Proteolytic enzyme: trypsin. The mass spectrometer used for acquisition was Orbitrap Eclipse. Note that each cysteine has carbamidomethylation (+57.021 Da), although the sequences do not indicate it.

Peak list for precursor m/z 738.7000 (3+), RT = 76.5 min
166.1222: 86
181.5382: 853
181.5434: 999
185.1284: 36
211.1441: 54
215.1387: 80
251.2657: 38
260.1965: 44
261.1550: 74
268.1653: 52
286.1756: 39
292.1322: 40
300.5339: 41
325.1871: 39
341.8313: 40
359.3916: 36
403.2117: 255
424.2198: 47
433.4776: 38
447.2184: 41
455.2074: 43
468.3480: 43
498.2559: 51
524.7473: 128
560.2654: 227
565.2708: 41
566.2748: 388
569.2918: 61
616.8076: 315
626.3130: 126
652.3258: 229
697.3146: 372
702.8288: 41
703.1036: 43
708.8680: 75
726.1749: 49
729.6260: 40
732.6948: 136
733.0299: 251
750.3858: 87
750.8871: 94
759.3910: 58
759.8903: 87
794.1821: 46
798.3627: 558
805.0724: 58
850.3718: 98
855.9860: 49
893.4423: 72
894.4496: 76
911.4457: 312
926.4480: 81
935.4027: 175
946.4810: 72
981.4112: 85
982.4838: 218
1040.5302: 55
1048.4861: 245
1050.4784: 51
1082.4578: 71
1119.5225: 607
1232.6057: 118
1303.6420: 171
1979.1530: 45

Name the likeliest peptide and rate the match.
[Gln->pyro-Glu]-QNEQMHALLAIALTMYPMR
Chance of being right: 99%
Alternative assignments: nothing close

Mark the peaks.
185.1284 (internal AL), 215.1387 (internal LT), 268.1653 (internal ALT-H2O), 286.1756 (internal ALT), 403.2117 (y3), 447.2184 (y7-H2O²⁺), 524.7473 (b9²⁺), 560.2654 (b10²⁺), 566.2748 (y4), 616.8076 (b11²⁺), 652.3258 (b12²⁺), 697.3146 (y5), 708.8680 (b13²⁺), 732.6948 (parent-H2O³⁺), 733.0299 (parent-NH3³⁺), 750.3858 (b14-H2O²⁺), 750.8871 (b14-H2O²⁺+i), 759.3910 (b14²⁺), 759.8903 (b14²⁺+i), 798.3627 (y6), 893.4423 (y7-H2O), 894.4496 (y7-H2O+i), 911.4457 (y7), 935.4027 (b8), 982.4838 (y8), 1048.4861 (b9), 1119.5225 (b10), 1232.6057 (b11), 1303.6420 (b12)

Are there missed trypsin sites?
Zero missed sites.

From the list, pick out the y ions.
y3, y4, y5, y6, y7 and y8.

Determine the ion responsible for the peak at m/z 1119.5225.
The signal at m/z 1119.5225 corresponds to b10, namely the first 10 residues (QNEQMHALLA), charge 1+.